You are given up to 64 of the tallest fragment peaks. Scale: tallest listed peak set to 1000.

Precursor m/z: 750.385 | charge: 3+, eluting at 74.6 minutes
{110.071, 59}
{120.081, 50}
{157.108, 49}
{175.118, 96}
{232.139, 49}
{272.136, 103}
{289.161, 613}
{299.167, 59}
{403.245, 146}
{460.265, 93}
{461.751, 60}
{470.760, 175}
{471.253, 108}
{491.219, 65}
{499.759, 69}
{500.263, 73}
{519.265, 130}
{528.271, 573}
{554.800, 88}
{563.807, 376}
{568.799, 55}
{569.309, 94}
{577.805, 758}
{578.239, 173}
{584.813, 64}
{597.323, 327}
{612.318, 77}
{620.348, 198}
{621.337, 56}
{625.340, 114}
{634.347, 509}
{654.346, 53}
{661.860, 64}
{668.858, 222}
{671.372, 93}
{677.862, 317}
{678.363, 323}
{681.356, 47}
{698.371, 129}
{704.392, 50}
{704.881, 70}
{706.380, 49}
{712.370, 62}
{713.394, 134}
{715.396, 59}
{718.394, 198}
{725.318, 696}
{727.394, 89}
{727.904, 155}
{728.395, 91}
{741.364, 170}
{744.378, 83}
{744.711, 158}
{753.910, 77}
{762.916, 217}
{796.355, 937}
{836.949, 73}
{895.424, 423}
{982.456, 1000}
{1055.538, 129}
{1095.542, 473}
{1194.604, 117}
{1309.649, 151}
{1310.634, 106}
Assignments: 175.118 y1; 289.161 y2; 491.219 y4; 725.318 y6; 796.355 y7; 895.424 y8; 982.456 y9; 1095.542 y10; 1194.604 y11; 403.245 b3; 460.265 b4; 597.323 b5; 299.167 b5++; 698.371 b6; 470.760 b7++; 1055.538 b8; 528.271 b8++; 577.805 b9++; 634.347 b10++; 677.862 b11++; 727.394 b12++; 762.916 b13++; 157.108 y1-H2O; 272.136 y2-NH3; 461.751 b7-H2O++; 519.265 b8-H2O++; 568.799 b9-H2O++; 625.340 b10-H2O++; 668.858 b11-H2O++; 718.394 b12-H2O++; 753.910 b13-H2O++; 744.378 precursor-H2O+++; 744.711 precursor-NH3+++; 110.071 Imm-H; 120.081 Imm-F; 678.363 b11++ M+1
Likeliest peptide: RFVGHTK[GG]DVLSVAFSSDNR - 0.99
Monoisotopic mass: 2248.1349 Da; Source protein: Small ribosomal subunit protein RACK1 (RACK1, P63244); Location: 100-118; Species: Homo sapiens; Observed mass: 2248.133 Da; Order not fixed by the main ion series: R1-V3, F14-S15, S16-D17

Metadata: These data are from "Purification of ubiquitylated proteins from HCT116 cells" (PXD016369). In terms of species, the sample is from Homo sapiens. The sample: strain: HCT116; material: cells; health: colon carcinoma; treatment: untreated; dose: 0 M; time: 0 min; extract: di-Gly peptide enrichment of TUBE-captured ubiquitylated proteins. Protein digestion was performed with trypsin. Mass spectrometer: Q Exactive.